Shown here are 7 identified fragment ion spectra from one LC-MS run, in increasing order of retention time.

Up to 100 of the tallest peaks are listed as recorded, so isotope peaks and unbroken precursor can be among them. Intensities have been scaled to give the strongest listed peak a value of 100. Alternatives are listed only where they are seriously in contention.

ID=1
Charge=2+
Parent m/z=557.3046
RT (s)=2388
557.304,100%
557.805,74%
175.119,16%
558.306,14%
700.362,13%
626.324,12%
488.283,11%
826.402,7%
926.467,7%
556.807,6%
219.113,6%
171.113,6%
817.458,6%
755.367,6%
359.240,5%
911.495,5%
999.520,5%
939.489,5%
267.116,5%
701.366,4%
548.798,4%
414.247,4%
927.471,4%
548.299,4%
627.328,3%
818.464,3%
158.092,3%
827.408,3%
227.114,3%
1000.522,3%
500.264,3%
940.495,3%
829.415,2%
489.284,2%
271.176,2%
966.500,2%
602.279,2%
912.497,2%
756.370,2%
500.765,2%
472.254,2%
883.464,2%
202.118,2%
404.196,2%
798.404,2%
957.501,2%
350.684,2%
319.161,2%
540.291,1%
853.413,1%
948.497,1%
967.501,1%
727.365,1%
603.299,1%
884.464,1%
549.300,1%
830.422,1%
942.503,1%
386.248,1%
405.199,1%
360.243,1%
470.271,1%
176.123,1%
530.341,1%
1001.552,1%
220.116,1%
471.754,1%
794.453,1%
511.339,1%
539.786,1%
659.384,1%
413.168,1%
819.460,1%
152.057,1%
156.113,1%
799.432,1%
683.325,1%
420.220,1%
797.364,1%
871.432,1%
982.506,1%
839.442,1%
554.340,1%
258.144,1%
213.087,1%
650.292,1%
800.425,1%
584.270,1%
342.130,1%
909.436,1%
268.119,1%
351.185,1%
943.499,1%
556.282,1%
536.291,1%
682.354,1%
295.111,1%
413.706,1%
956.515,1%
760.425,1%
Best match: AVSRPDEALR
Est. probability: 0.99
Fragment assignments: 557.304 is parent++; 557.805 is parent++ isotope; 175.119 is y1; 558.306 is parent++ 2nd isotope; 700.362 is y6; 626.324 is b6; 488.283 is y4; 826.402 is b8; 926.467 is y8-NH3; 171.113 is b2; 755.367 is b7; 359.240 is y3; 911.495 is a9; 939.489 is b9; 701.366 is y6 isotope; 548.798 is parent-H2O++ isotope; 414.247 is b4; 927.471 is y8-NH3 isotope; 548.299 is parent-H2O++; 627.328 is b6 isotope; 158.092 is y1-NH3; 827.408 is b8 isotope; 940.495 is b9 isotope; 489.284 is y4 isotope; 271.176 is y2-NH3; 912.497 is a9 isotope; 756.370 is b7 isotope; 472.254 is y8++; 798.404 is a8; 350.684 is y6++; 549.300 is parent-H2O++ 2nd isotope; 386.248 is a4; 360.243 is y3 isotope; 470.271 is y4-H2O; 176.123 is y1 isotope; 413.168 is int PDEA; 420.220 is y7-NH3++; 839.442 is y7-NH3; 258.144 is b3; 213.087 is int PD; 342.130 is int PDE; 351.185 is y6++ isotope; 682.354 is y6-H2O; 413.706 is b8++

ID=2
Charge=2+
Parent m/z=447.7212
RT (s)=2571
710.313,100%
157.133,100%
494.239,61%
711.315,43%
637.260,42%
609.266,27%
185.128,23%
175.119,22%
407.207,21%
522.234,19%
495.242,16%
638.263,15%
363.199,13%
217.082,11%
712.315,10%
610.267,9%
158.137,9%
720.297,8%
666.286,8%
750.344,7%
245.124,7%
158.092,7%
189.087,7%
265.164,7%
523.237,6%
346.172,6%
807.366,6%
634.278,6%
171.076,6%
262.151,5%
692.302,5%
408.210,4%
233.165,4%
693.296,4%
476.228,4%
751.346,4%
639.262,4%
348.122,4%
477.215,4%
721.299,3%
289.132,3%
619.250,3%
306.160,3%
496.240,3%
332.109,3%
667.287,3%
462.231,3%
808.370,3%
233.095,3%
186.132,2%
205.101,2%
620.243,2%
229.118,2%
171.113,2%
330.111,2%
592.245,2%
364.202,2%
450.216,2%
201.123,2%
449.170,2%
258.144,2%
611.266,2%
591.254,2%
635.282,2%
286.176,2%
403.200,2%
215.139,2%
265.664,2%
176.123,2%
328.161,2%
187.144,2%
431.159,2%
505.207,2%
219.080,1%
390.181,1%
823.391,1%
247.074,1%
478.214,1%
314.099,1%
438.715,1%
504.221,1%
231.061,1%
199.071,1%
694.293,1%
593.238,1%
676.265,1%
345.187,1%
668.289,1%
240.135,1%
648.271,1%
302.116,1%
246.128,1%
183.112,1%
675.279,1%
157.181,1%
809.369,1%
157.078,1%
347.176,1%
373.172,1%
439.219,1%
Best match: AITDMTSR
Est. probability: 0.99
Fragment assignments: 710.313 is y6; 157.133 is a2; 494.239 is y4; 711.315 is y6 isotope; 609.266 is y5; 185.128 is b2; 175.119 is y1; 495.242 is y4 isotope; 363.199 is y3; 217.082 is int TD; 712.315 is y6 2nd isotope; 610.267 is y5 isotope; 158.137 is a2 isotope; 245.124 is y2-NH3; 158.092 is y1-NH3; 189.087 is int TS; 346.172 is y3-NH3; 171.076 is int TS-H2O; 262.151 is y2; 692.302 is y6-H2O; 476.228 is y4-H2O; 348.122 is int TDM; 477.215 is y4-NH3; 233.095 is int MT; 186.132 is b2 isotope; 205.101 is int MT-CO; 330.111 is int TDM-H2O; 592.245 is y5-NH3; 364.202 is y3 isotope; 449.170 is int TDMT; 611.266 is y5 2nd isotope; 591.254 is y5-H2O; 286.176 is b3; 403.200 is y7-H2O++; 215.139 is int IT; 176.123 is y1 isotope; 187.144 is int IT-CO; 219.080 is int DM-CO; 823.391 is y7; 247.074 is int DM; 478.214 is y4-NH3 isotope; 438.715 is parent-H2O++; 199.071 is int TD-H2O; 345.187 is y3-H2O; 246.128 is y2-NH3 isotope; 347.176 is y3-NH3 isotope; 439.219 is parent-H2O++ isotope
Likely also present: SGLDDTMR, 2+, precursor 447.70. Ions: 258.144 is b3; 306.160 is y2; 373.172 is b4; 407.207 is y3; 522.234 is y4; 637.260 is y5; 750.344 is y6; 807.366 is y7

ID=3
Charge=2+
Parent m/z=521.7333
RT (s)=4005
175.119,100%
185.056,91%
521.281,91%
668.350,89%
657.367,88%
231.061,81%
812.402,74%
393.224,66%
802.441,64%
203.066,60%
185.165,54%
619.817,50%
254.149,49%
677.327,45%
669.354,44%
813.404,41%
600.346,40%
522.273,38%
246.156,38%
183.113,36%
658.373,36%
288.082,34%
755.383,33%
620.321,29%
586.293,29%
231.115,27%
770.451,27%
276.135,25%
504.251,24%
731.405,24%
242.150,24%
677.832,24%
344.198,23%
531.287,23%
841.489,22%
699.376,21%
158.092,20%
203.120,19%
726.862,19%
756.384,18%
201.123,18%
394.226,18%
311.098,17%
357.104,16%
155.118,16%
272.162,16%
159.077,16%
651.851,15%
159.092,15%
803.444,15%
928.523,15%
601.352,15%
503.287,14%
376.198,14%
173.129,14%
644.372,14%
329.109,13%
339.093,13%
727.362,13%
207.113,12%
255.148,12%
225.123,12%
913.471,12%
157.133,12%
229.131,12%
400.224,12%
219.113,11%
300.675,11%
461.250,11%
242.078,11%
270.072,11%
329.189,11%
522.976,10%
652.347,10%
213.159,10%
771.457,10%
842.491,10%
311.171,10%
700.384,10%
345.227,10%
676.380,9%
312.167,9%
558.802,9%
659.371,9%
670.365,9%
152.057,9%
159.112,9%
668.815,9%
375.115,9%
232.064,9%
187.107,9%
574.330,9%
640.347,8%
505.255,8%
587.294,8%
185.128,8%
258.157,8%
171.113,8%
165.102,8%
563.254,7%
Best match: DDGSFQFAR
Est. probability: 0.99
Fragment assignments: 175.119 is y1; 668.350 is y5; 231.061 is b2; 812.402 is y7; 393.224 is y3; 203.066 is a2; 669.354 is y5 isotope; 813.404 is y7 isotope; 246.156 is y2; 288.082 is b3; 755.383 is y6; 504.251 is y4-NH3; 158.092 is y1-NH3; 756.384 is y6 isotope; 394.226 is y3 isotope; 357.104 is b4-H2O; 376.198 is y3-NH3; 229.131 is y2-NH3; 270.072 is b3-H2O; 375.115 is b4; 232.064 is b2 isotope; 505.255 is y4-NH3 isotope
Likely also present: LSALGPGGLTR, 2+, precursor 521.31. Ions: 201.123 is b2; 272.162 is b3; 600.346 is y6; 657.367 is y7; 770.451 is y8; 841.489 is y9; 928.523 is y10

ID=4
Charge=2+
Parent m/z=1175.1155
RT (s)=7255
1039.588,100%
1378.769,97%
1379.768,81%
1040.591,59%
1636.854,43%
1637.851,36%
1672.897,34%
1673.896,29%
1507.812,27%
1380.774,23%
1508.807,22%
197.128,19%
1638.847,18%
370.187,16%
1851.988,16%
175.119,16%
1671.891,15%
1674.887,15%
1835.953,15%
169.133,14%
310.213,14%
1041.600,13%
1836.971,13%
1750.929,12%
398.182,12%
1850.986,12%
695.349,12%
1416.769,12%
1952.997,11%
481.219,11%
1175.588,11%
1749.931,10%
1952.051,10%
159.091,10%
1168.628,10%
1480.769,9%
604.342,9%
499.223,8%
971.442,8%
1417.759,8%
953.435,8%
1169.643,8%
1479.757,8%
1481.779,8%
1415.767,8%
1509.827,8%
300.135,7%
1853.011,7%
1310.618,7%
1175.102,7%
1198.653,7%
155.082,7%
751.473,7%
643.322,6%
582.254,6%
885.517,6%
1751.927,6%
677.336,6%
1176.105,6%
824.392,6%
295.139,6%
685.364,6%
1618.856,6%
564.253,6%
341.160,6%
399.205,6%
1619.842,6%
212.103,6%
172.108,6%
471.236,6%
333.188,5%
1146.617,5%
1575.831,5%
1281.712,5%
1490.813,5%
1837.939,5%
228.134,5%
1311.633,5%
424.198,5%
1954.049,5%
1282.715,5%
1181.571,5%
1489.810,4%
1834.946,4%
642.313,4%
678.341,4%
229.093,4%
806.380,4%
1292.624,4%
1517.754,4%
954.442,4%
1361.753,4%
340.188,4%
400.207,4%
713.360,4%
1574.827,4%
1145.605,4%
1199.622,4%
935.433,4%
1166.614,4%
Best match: GPGWTTIEEPLEPGPALSALSAR
Est. probability: 0.90
Fragment assignments: 1039.588 is y11; 1378.769 is y14; 1379.768 is y14 isotope; 1040.591 is y11 isotope; 1636.854 is y16; 1637.851 is y16 isotope; 1507.812 is y15; 1380.774 is y14 2nd isotope; 1508.807 is y15 isotope; 1638.847 is y16 2nd isotope; 370.187 is a4; 1851.988 is y18 isotope; 175.119 is y1; 1041.600 is y11 2nd isotope; 1750.929 is y17 isotope; 398.182 is b4; 1850.986 is y18; 695.349 is b7-H2O; 481.219 is b5-H2O; 1749.931 is y17; 1952.051 is y19; 159.091 is imm. W; 1168.628 is y12; 604.342 is y6; 499.223 is b5; 971.442 is b9; 953.435 is b9-H2O; 1310.618 is b12; 1175.102 is parent++; 155.082 is b2; 885.517 is y9; 1751.927 is y17 2nd isotope; 824.392 is b8-H2O; 685.364 is a7; 1618.856 is y16-H2O; 341.160 is int PGW; 212.103 is b3; 471.236 is a5; 333.188 is y3; 1281.712 is y13; 1490.813 is y15-H2O isotope; 1311.633 is b12 isotope; 1282.715 is y13 isotope; 1181.571 is b11; 1489.810 is y15-H2O; 1292.624 is b12-H2O; 954.442 is b9-H2O isotope; 1361.753 is y14-NH3; 340.188 is int EPL; 713.360 is b7

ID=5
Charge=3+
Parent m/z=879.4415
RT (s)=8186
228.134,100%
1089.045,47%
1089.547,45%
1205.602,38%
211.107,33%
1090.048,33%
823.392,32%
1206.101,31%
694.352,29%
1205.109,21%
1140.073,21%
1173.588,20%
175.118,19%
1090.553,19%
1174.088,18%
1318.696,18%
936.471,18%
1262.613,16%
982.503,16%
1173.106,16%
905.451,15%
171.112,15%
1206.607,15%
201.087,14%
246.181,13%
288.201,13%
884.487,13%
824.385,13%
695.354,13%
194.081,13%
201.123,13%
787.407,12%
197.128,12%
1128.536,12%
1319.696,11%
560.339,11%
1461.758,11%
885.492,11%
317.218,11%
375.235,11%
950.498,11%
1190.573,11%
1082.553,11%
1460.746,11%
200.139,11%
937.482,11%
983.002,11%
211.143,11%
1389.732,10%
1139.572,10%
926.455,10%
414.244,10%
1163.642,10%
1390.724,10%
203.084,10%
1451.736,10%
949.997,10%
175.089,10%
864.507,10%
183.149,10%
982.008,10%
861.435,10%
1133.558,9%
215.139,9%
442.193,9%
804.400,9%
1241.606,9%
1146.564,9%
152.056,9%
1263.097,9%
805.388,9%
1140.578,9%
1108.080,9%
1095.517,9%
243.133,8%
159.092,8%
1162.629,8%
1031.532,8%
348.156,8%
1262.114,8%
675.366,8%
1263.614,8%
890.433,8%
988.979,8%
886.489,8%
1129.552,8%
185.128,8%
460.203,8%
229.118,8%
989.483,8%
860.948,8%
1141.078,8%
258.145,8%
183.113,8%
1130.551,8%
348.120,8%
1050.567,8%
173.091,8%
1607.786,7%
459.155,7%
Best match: VQMDTVELLM[Oxidation]AAGKDITEDATAAVK
Est. probability: 0.99
Fragment assignments: 228.134 is b2; 1205.602 is y23++ isotope; 211.107 is b2-NH3; 1206.101 is y23++ 2nd isotope; 1205.109 is y23++; 1140.073 is y22++ isotope; 1318.696 is y13; 982.503 is y19++ isotope; 905.451 is y9; 1206.607 is y23++ 3rd isotope; 246.181 is y2; 1319.696 is y13 isotope; 560.339 is y6; 1461.758 is y15 isotope; 317.218 is y3; 1460.746 is y15; 200.139 is a2; 983.002 is y19++ 2nd isotope; 1389.732 is y14; 1139.572 is y22++; 1390.724 is y14 isotope; 982.008 is y19++; 1133.558 is y11; 804.400 is y8; 1140.578 is y22++ 2nd isotope; 1031.532 is y20++; 675.366 is y7; 860.948 is y17++; 1141.078 is y22++ 3rd isotope; 348.120 is int MDT; 1607.786 is y16
Likely also present: LGSSDPVELRSDMAELIEGFDVTR, 3+, precursor 879.43. Ions: 171.112 is b2; 175.118 is y1; 258.145 is b3; 375.235 is y3; 460.203 is b5; 694.352 is y6; 823.392 is y7; 936.471 is y8

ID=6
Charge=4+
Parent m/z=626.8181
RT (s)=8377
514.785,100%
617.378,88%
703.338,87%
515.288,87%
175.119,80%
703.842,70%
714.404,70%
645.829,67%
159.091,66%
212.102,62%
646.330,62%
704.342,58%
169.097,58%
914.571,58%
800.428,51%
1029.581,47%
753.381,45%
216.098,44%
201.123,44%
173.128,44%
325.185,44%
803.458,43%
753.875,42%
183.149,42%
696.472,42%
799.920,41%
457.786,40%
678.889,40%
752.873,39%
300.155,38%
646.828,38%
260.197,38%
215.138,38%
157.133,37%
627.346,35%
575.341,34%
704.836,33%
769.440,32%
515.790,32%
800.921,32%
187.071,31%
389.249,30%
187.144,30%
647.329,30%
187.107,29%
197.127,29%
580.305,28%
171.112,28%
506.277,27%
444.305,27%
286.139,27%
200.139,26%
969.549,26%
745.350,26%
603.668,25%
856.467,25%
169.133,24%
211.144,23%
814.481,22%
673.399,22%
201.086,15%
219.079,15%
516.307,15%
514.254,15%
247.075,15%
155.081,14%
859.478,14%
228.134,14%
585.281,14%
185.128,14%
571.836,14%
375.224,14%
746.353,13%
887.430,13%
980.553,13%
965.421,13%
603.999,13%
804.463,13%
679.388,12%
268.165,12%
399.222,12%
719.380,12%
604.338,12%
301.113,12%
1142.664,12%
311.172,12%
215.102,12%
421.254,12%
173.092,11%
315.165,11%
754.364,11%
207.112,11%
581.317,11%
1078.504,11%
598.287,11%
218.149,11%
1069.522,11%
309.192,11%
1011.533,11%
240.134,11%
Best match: AAPNIYAGELVDMMPGLMADLRR
Est. probability: 0.90
Fragment assignments: 514.785 is y9++; 703.338 is y12++; 515.288 is y9++ isotope; 175.119 is y1; 703.842 is y12++ isotope; 645.829 is y11++; 646.330 is y11++ isotope; 704.342 is y12++ 2nd isotope; 753.381 is y13++ isotope; 325.185 is int PNI; 752.873 is y13++; 300.155 is int GEL; 646.828 is y11++ 2nd isotope; 515.790 is y9++ 2nd isotope; 647.329 is y11++ 3rd isotope; 580.305 is y10++; 506.277 is y9-NH3++; 444.305 is y3; 887.430 is b9; 268.165 is int PGL; 399.222 is int GELV; 311.172 is y8+++; 1011.533 is y9-NH3; 240.134 is b3

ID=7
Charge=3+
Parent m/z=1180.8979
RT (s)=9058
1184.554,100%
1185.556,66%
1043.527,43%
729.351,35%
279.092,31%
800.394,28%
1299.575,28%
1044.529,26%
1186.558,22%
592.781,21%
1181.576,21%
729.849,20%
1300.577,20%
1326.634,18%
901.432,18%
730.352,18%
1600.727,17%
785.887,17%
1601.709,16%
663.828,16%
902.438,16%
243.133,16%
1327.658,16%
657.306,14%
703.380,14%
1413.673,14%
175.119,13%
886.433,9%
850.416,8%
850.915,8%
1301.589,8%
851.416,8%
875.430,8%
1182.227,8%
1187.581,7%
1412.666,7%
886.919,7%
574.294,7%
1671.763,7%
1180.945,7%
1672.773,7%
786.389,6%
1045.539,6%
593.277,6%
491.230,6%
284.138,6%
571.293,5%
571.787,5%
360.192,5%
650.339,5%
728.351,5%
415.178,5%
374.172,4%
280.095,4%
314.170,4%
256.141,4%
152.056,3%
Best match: VPVYMIGDPAPWMLEAVAGMIDPGETPEQAAER
Est. probability: 0.90
Fragment assignments: 1184.554 is y11; 1185.556 is y11 isotope; 1043.527 is b10; 800.394 is y7; 1299.575 is y12; 1044.529 is b10 isotope; 1186.558 is y11 2nd isotope; 592.781 is y11++; 1300.577 is y12 isotope; 901.432 is y8; 1600.727 is y15; 902.438 is y8 isotope; 243.133 is int LE; 657.306 is int PWMLE; 703.380 is b6; 175.119 is y1; 1301.589 is y12 2nd isotope; 875.430 is b8; 1412.666 is y13; 574.294 is y5; 1671.763 is y16; 1672.773 is y16 isotope; 1045.539 is b10 2nd isotope; 593.277 is y11++ isotope; 491.230 is int PVYM; 284.138 is int PW; 360.192 is int PVY; 415.178 is int PWM; 374.172 is int MLE; 314.170 is int LEA

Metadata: Organisms in this study: Alteromonas macleodii and Ruegeria pomeroyi DSS-3. Recorded for this sample: strain: DSS-3; material: cells; medium: glucose + acetate. For digestion, trypsin was used. Which instrument? Orbitrap Fusion.